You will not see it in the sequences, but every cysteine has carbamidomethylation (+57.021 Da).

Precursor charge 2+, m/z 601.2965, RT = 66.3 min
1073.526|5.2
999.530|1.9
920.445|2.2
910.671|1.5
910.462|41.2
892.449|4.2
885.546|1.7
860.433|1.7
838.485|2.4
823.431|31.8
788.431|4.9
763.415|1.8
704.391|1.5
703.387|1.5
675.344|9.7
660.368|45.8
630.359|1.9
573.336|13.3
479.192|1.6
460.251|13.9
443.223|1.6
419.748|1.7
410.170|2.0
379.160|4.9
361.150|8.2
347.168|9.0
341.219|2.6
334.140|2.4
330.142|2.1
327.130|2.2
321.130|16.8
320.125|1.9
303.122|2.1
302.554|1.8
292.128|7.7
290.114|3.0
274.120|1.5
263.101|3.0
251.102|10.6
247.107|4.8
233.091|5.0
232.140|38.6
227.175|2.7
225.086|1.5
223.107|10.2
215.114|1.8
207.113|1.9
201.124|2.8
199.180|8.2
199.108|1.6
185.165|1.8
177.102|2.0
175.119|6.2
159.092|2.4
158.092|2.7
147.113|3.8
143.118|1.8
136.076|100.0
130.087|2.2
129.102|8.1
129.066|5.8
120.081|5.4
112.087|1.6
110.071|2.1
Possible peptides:
- GAYSYSIIDGR (confident)
Theoretical neutral mass: 1200.5775 Da; Mass error: +0.8 ppm; Share of listed intensity explained: 77%; Backbone bonds with an ion: 9 of 10; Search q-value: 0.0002; Precursor neutral mass: 1200.578 Da
Labelled peaks:
1073.526|5.2 y9
999.530|1.9 none
920.445|2.2 none
910.671|1.5 none
910.462|41.2 y8
892.449|4.2 y8-H2O
885.546|1.7 none
860.433|1.7 none
838.485|2.4 none
823.431|31.8 y7
788.431|4.9 none
763.415|1.8 none
704.391|1.5 none
703.387|1.5 none
675.344|9.7 none
660.368|45.8 y6
630.359|1.9 none
573.336|13.3 y5
479.192|1.6 none
460.251|13.9 y4
443.223|1.6 y4-NH3
419.748|1.7 none
410.170|2.0 none
379.160|4.9 b4
361.150|8.2 b4-H2O
347.168|9.0 y3
341.219|2.6 none
334.140|2.4 none
330.142|2.1 y3-NH3
327.130|2.2 none
321.130|16.8 none
320.125|1.9 none
303.122|2.1 none
302.554|1.8 none
292.128|7.7 b3
290.114|3.0 none
274.120|1.5 b3-H2O
263.101|3.0 none
251.102|10.6 int. YS
247.107|4.8 none
233.091|5.0 int. YS-H2O
232.140|38.6 y2
227.175|2.7 int. II
225.086|1.5 none
223.107|10.2 int. YS-CO
215.114|1.8 y2-NH3
207.113|1.9 none
201.124|2.8 int. SI
199.180|8.2 int. II-CO
199.108|1.6 none
185.165|1.8 none
177.102|2.0 none
175.119|6.2 y1
159.092|2.4 none
158.092|2.7 y1-NH3
147.113|3.8 none
143.118|1.8 none
136.076|100.0 immonium Y
130.087|2.2 none
129.102|8.1 none
129.066|5.8 b2
120.081|5.4 none
112.087|1.6 immonium R-NH3
110.071|2.1 none

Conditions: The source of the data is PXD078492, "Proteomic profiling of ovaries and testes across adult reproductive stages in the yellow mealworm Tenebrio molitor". Material from Tenebrio molitor was analysed. Sample conditions: material: ovary; time: 1 days post-eclosion. Protein cleavage by trypsin. Note that the data were acquired on Q Exactive HF with HCD fragmentation.